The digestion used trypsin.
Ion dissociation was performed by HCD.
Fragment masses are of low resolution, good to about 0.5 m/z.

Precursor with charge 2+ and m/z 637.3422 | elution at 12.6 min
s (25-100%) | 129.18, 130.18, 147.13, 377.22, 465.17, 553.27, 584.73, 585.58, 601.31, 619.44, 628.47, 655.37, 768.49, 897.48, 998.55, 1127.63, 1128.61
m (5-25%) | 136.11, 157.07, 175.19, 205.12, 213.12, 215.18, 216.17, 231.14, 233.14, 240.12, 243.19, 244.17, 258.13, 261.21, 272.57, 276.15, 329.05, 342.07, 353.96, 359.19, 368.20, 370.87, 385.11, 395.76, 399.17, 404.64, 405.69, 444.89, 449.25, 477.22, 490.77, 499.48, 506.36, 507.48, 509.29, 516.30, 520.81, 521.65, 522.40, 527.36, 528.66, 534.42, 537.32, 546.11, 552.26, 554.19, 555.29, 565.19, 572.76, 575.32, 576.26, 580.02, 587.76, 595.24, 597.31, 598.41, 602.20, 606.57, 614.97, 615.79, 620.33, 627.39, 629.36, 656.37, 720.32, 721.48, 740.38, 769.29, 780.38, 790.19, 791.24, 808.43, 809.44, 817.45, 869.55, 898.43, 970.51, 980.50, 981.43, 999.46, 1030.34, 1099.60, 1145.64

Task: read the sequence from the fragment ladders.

Given a precursor m/z of 637.3422 and a charge of 2+, the neutral mass equals 1272.670 Da.

y-ion ladder, read starting at the C-terminus, from H2O plus a proton (19.018):
y1 147.13: +128.11 = K/Q
y2 276.15: +129.02 = E
y3 377.22: +101.07 = T
y4 506.36: +129.14 = E
y5 619.44: +113.08 = L/I
MH+ minus the last y ion: 654.24 = residues not identified by this step

b series from the N-terminal end, starting value H+ (1.007):
b2 243.19: +242.18 = a gap consistent with E + L/I, or K/Q + N
b3 399.17: +155.98 = R
b4 527.36: +128.19 = K/Q
b5 655.37: +128.01 = K/Q
b6 768.49: +113.12 = L/I
b7 897.48: +128.99 = E
b8 998.55: +101.07 = T
b9 1127.63: +129.08 = E
Remaining mass between the last b ion and MH+ - H2O: 128.04 = K/Q

Putting the steps together: <242.18>R(K/Q)(K/Q)LETE(K/Q). This is not a full sequence. L is written for L/I.

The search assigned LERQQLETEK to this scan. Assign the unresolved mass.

Gap 242.18 -> LE (242.127)
Peptide mass: 1272.667 Da (calculated).

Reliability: confident, 99%
Annotated peaks: 129.18: y1-H2O, 147.13: y1, 215.18: a2, 243.19: b2, 258.13: y2-H2O, 276.15: y2, 359.19: y3-H2O, 377.22: y3, 399.17: b3, 506.36: y4, 509.29: b4-H2O, 516.30: y8²⁺, 527.36: b4, 601.31: y5-H2O, 619.44: y5, 620.33: y5 isotope, 628.47: p-H2O²⁺, 655.37: b5, 656.37: b5 isotope, 768.49: b6, 897.48: b7, 898.43: b7 isotope, 980.50: b8-H2O, 981.43: b8-H2O isotope, 998.55: b8, 999.46: b8 isotope, 1127.63: b9, 1128.61: b9 isotope